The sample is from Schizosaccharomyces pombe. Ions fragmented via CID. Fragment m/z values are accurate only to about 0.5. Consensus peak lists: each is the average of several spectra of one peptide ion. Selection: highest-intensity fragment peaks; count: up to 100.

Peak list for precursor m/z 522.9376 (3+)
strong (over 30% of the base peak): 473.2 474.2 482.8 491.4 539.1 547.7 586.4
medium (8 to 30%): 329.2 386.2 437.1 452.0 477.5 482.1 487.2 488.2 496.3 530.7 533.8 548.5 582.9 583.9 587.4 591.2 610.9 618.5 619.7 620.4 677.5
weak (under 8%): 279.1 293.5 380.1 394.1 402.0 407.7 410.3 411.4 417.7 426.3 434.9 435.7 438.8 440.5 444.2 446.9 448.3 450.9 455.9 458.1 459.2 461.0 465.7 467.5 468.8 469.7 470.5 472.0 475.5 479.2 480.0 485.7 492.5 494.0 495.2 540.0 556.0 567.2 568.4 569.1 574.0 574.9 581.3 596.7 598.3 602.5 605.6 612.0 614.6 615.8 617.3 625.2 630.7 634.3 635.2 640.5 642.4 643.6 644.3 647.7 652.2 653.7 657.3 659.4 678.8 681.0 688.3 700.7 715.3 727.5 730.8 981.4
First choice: SNHSLTNNLLSGPGR
Assignment confidence: 99%
Modified residues: none
Elemental formula: C64H107N23O23
Explained intensity: 47%
Protein: UPF0644 protein PB2B4.06 (SPAPB2B4.06, Q9HDW5)
Position in protein: 105-119
Order not shown by the fragments: S1-L5, T6-L9, P13-R15
Fragment annotation: y3 +PGR at 329.2; y4 +G at 386.2; y5 +S at 473.2; y6 +L at 586.4; b5 at 539.1; b9 at 981.4; b9^2 at 491.4; b10^2 +L at 547.7; b11^2 +S at 591.2; b12^2 +G at 619.7; b12-H2O^2 at 610.9; y5+i at 474.2; b5+i at 540.0; y6+i at 587.4